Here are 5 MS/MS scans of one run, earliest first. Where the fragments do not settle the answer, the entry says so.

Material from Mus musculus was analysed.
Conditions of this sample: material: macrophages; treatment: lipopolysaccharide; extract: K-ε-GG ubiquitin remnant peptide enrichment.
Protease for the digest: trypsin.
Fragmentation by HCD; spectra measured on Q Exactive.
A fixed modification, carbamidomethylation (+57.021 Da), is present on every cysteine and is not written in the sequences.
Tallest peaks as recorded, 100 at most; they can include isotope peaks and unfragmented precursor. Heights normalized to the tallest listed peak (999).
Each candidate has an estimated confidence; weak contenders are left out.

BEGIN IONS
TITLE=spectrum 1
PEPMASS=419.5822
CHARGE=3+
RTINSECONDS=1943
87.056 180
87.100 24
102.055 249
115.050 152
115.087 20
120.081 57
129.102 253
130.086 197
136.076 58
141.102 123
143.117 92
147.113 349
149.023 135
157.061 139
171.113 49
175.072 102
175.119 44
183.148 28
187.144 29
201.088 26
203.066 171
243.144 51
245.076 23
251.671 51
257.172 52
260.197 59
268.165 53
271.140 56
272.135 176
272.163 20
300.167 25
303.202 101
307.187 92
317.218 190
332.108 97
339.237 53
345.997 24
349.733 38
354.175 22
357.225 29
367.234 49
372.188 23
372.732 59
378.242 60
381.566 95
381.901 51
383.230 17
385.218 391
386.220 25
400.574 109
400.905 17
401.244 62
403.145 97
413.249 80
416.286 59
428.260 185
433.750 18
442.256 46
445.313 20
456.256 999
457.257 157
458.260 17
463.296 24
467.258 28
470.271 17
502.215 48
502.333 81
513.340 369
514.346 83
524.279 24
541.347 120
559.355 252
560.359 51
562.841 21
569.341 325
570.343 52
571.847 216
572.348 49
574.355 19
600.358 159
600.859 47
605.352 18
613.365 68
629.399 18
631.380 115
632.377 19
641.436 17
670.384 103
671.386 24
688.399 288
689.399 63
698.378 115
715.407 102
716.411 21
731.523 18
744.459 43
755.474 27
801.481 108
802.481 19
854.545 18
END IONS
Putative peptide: REVAGK[GG]ELLK (prob. 0.90)
Mods: a diglycine remnant of ubiquitin on K6 | Precursor neutral mass: 1255.725 Da
Fragment ions: y1 +K at 147.113, y2 +L at 260.197, y3++ +L at 187.144, y5 +K[GG]E at 744.459, y5++ at 372.732, y6 +G at 801.481, y6++ at 401.244, b3 +REV at 385.218, b4 +A at 456.256, y1-H2O at 129.102, y1-NH3 at 130.086, a3 at 357.225, a4 at 428.260, internal-VAGK[GG] at 470.271, imm E at 102.055, b3 13C at 386.220, b4 13C at 457.257, b4 13C2 at 458.260, y6 13C at 802.481

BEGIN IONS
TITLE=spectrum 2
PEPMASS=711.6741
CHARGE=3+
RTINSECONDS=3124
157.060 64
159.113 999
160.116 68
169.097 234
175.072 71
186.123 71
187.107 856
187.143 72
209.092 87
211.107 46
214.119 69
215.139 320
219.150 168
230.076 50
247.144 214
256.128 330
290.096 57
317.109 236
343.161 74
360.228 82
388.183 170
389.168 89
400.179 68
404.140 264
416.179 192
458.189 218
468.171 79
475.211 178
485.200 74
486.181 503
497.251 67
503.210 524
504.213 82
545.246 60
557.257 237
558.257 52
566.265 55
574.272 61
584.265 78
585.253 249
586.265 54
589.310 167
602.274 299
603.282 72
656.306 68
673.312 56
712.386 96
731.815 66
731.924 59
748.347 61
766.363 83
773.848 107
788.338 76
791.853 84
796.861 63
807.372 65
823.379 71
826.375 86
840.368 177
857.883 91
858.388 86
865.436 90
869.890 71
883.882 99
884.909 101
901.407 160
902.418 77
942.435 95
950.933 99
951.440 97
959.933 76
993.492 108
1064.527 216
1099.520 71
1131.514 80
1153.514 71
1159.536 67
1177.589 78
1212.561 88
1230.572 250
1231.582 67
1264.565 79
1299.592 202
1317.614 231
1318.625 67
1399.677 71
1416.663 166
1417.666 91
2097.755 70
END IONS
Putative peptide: VSSDNVADLHDK[GG]YSSVSVP (prob. 0.98)
Mods: a diglycine remnant of ubiquitin on K12 | Precursor neutral mass: 2132.000 Da
Fragment ions: y2 +VP at 215.139, y13++ at 766.363, b2 +VS at 187.107, b4 +SD at 389.168, b5 +N at 503.210, b6 +V at 602.274, b7 +A at 673.312, b8 +D at 788.338, b9 +L at 901.407, b11 +HD at 1153.514, b14++ +K[GG]YS at 823.379, b17++ +SVS at 959.933, b2-H2O at 169.097, b3-H2O at 256.128, b5-H2O at 485.200, b5-NH3 at 486.181, b6-H2O at 584.265, b6-NH3 at 585.253, b15-H2O++ at 857.883, b17-H2O++ at 950.933, a2 at 159.113, a5 at 475.211, internal-SS-H2O at 157.060, internal-SS at 175.072, internal-NV-CO at 186.123, internal-NV at 214.119, internal-DN at 230.076, internal-SSD at 290.096, internal-SDN at 317.109, internal-DNVA at 400.179, internal-SSDN at 404.140, internal-SDNV at 416.179, a2 13C at 160.116, b5 13C at 504.213, b6 13C at 603.282, b15-H2O++ 13C at 858.388, b9 13C at 902.418, b17-H2O++ 13C at 951.440

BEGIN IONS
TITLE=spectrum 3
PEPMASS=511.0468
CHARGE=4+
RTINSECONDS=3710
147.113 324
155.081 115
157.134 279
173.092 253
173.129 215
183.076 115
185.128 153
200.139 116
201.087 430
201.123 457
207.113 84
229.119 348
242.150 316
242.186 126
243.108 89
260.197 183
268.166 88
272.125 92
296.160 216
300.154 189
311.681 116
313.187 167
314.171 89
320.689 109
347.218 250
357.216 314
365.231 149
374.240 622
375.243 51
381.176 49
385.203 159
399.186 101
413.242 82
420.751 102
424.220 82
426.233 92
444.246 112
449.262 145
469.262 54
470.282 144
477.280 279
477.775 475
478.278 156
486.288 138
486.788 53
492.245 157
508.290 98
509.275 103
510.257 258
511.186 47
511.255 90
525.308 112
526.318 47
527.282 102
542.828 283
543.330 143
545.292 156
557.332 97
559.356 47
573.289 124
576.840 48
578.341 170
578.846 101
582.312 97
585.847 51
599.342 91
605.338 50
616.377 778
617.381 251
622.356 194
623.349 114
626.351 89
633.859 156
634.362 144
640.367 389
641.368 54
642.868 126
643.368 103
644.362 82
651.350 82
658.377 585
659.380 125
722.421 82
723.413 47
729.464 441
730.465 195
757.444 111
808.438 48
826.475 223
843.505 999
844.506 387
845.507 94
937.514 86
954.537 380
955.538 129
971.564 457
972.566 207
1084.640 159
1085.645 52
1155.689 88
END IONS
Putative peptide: IKDLSTVEALQNLK[GG]NLK (prob. 0.98)
Mods: a diglycine remnant of ubiquitin on K14 | Precursor neutral mass: 2040.158 Da
Fragment ions: y1 +K at 147.113, y2 +L at 260.197, y3 +N at 374.240, y4 +K[GG] at 616.377, y5 +L at 729.464, y5++ at 365.231, y6 +N at 843.505, y7 +Q at 971.564, y7++ at 486.288, y8 +L at 1084.640, y8++ at 542.828, y9 +A at 1155.689, y9++ at 578.341, y10++ +E at 642.868, b2 +IK at 242.186, b3 +D at 357.216, b5 +LS at 557.332, b6 +T at 658.377, b7 +V at 757.444, y4-NH3 at 599.342, y6-NH3 at 826.475, y7-NH3 at 954.537, y7-NH3++ at 477.775, y10-H2O++ at 633.859, b6-H2O at 640.367, b6-H2O++ at 320.689, internal-AL-CO at 157.134, internal-EA-CO at 173.092, internal-LS-CO at 173.129, internal-EA-H2O at 183.076, internal-AL at 185.128, internal-EA at 201.087, internal-LS at 201.123, internal-DL at 229.119, internal-LQ at 242.150, internal-QN at 243.108, internal-EAL-H2O at 296.160, internal-VEA at 300.154, internal-ALQ at 313.187, internal-EAL at 314.171, internal-VEAL at 413.242, internal-KDLS at 444.246, y3 13C at 375.243, y7-NH3++ 13C at 478.278, y7++ 13C at 486.788, y8++ 13C at 543.330, y9++ 13C at 578.846, y4 13C at 617.381, y10-H2O++ 13C at 634.362, b6-H2O 13C at 641.368, y10++ 13C at 643.368, b6 13C at 659.380, y5 13C at 730.465, y6 13C at 844.506, y6 13C2 at 845.507, y7-NH3 13C at 955.538, y7 13C at 972.566, y8 13C at 1085.645

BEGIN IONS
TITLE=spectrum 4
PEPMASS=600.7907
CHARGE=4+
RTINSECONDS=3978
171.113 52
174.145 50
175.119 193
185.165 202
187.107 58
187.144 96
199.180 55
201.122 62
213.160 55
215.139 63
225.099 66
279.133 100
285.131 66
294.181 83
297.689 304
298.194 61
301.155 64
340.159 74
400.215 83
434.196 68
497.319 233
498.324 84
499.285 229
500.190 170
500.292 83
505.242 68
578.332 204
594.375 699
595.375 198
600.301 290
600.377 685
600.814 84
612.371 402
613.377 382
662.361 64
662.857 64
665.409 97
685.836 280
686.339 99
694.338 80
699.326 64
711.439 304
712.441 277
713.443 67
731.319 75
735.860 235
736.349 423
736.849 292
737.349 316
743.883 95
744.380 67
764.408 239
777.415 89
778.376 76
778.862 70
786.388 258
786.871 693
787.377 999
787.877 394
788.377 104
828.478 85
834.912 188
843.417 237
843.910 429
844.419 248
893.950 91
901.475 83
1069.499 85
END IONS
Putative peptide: unassigned
Precursor neutral mass: 2399.134 Da

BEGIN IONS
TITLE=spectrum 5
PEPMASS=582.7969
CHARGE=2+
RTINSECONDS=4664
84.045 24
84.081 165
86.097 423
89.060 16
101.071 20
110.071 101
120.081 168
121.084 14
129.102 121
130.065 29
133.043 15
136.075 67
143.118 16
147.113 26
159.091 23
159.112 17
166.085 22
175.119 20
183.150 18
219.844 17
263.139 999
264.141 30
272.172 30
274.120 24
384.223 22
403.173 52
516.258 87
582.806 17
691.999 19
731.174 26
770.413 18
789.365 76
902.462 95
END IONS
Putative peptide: no reliable match
Precursor neutral mass: 1163.579 Da